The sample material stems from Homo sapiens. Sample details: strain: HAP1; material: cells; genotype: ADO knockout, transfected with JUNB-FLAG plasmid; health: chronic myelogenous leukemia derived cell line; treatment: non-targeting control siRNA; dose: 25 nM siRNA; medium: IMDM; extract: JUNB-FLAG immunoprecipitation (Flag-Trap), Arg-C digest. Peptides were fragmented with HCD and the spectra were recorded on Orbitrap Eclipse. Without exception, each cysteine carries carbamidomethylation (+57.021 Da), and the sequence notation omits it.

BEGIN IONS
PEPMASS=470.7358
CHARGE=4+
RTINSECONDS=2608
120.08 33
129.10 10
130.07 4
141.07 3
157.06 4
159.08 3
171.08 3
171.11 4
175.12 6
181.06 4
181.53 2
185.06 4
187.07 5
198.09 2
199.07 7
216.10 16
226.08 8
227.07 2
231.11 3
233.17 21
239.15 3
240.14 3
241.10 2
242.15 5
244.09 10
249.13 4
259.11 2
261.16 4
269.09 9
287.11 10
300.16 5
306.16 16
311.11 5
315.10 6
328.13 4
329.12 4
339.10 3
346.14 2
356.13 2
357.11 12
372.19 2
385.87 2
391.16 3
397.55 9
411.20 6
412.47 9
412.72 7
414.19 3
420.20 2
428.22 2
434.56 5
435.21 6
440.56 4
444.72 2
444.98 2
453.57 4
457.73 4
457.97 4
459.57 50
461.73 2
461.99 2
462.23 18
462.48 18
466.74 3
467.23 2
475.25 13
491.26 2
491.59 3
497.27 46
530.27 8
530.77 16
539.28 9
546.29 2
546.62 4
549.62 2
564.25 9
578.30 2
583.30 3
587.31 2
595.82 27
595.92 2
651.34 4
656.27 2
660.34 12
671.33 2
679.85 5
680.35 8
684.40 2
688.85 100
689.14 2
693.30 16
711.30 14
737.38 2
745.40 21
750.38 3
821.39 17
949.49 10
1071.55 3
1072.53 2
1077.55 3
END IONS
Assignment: NEFLGELQKKEEEMR [99%]
Calculated mass: 1878.9146 Da; Explained intensity: 67%; Cleavages seen: 13 of 14; Measured neutral mass: 1878.914 Da
Interpreted peaks:
| m/z | ion |
|---|---|
| 120.08 | immonium F |
| 159.08 | int. GE-CO |
| 171.11 | int. LG |
| 175.12 | y1+ |
| 187.07 | int. GE |
| 216.10 | a2+ |
| 226.08 | b2-H2O+ |
| 227.07 | b2-NH3+ |
| 233.17 | int. FL-CO |
| 242.15 | int. LQ |
| 244.09 | b2+ |
| 261.16 | int. FL |
| 300.16 | int. LGE |
| 306.16 | y2+ |
| 391.16 | b3+ |
| 397.55 | y9+++ |
| 411.20 | y6++ |
| 428.22 | int. GELQ |
| 435.21 | y3+ |
| 440.56 | y10+++ |
| 459.57 | y11+++ |
| 466.74 | y7-NH3++ |
| 475.25 | y7++ |
| 497.27 | y12+++ |
| 530.77 | y8-NH3++ |
| 539.28 | y8++ |
| 546.29 | y13+++ |
| 564.25 | y4+ |
| 587.31 | y9-NH3++ |
| 595.82 | y9++ |
| 651.34 | y10-H2O++ |
| 660.34 | y10++ |
| 679.85 | y11-H2O++ |
| 680.35 | y11-NH3++ |
| 688.85 | y11++ |
| 693.30 | y5+ |
| 745.40 | y12++ |
| 821.39 | y6+ |
| 949.49 | y7+ |
| 1077.55 | y8+ |